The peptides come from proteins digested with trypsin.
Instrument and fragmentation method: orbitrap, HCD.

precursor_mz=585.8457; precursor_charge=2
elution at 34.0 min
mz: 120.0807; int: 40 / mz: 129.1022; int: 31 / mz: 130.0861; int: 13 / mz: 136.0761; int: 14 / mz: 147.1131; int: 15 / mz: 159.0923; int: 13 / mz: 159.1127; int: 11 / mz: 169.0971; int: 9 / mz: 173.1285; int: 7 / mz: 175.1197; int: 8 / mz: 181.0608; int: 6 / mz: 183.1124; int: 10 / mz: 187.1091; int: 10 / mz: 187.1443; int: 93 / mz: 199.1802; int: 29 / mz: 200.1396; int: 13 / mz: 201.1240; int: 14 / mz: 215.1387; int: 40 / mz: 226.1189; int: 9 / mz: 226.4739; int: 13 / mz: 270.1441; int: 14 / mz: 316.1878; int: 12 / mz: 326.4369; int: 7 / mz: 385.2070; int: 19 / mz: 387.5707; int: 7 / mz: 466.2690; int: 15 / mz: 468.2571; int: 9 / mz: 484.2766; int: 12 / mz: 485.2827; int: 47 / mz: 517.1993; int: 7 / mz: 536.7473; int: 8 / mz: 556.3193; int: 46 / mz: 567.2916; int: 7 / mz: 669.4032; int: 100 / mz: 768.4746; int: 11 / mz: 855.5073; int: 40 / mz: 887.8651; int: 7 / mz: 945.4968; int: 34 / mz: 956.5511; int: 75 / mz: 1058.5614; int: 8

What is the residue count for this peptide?
12 residues long.

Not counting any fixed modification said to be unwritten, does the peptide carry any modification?
None to report.

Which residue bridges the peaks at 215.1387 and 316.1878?
Difference 101.0491, in line with threonine (T) (residue mass 101.0477).

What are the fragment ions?
m/z 175.1197: y(1) +R
m/z 485.2827: y(5)
m/z 556.3193: y(6) +A
m/z 669.4032: y(7) +L
m/z 768.4746: y(8) +V
m/z 855.5073: y(9) +S
m/z 956.5511: y(10) +T
m/z 215.1387: b(2) +TI
m/z 316.1878: b(3) +T
m/z 468.2571: y(5)-NH3
m/z 385.2070: b(4)-H2O
m/z 484.2766: b(5)-H2O
m/z 187.1443: a(2)
m/z 159.1127: internal SV-CO
m/z 169.0971: internal AP
m/z 187.1091: internal SV

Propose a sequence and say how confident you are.
  TITSVLAPVGGR, 0.99

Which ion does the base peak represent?
The ion y(7) accounts for m/z 669.4032: the last 7 residues (LAPVGGR), charge 1+.

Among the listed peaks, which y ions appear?
y1, y5, y6, y7, y8, y9 and y10.

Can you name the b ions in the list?
b2 and b3.

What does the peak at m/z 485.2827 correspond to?
Assignment for m/z 485.2827: y(5), i.e. the last 5 residues (PVGGR), charge 1+.